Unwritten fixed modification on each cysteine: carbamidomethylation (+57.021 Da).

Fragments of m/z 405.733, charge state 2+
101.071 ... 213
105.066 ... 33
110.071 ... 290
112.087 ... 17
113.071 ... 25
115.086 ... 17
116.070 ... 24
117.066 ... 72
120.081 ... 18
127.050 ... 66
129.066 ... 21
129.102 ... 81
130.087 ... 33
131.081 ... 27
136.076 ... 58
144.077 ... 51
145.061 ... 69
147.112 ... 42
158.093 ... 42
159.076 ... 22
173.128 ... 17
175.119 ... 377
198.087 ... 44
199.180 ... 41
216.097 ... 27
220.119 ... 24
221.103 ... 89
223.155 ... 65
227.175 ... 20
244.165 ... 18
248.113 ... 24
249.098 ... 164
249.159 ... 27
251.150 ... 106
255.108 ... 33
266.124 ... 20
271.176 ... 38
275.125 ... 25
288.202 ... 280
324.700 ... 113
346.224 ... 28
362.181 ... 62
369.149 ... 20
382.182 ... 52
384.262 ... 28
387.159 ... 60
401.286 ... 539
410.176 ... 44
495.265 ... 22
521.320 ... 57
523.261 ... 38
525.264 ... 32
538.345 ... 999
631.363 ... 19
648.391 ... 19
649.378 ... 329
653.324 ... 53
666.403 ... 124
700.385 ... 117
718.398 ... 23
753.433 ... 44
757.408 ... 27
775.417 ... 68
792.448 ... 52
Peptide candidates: {"GSQHLIR": 0.99}
Molecular formula: C34H59N13O10 | Monoisotopic mass: 809.4508 Da | Intensity explained: 73% | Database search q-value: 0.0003 | Neutral mass: 809.451 Da
Peak identities:
101.071 → Q immonium
110.071 → H immonium
112.087 → R-NH3 immonium
117.066 → a2
127.050 → b2-H2O
145.061 → b2
158.093 → y1-NH3
175.119 → y1
198.087 → int. SQ-H2O
199.180 → int. LI-CO
216.097 → int. SQ
223.155 → int. HL-CO
227.175 → int. LI
251.150 → int. HL
255.108 → b3-H2O
266.124 → int. QH
271.176 → y2-NH3
288.202 → y2
382.182 → a4
384.262 → y3-NH3
401.286 → y3
410.176 → b4
495.265 → a5
521.320 → y4-NH3
523.261 → b5
538.345 → y4
649.378 → y5-NH3
666.403 → y5
753.433 → y6

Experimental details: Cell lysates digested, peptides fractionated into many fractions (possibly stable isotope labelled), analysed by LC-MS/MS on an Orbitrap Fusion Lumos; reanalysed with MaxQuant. Recorded for this sample: material: cells. The digest was prepared with trypsin. MS used: Orbitrap Fusion Lumos.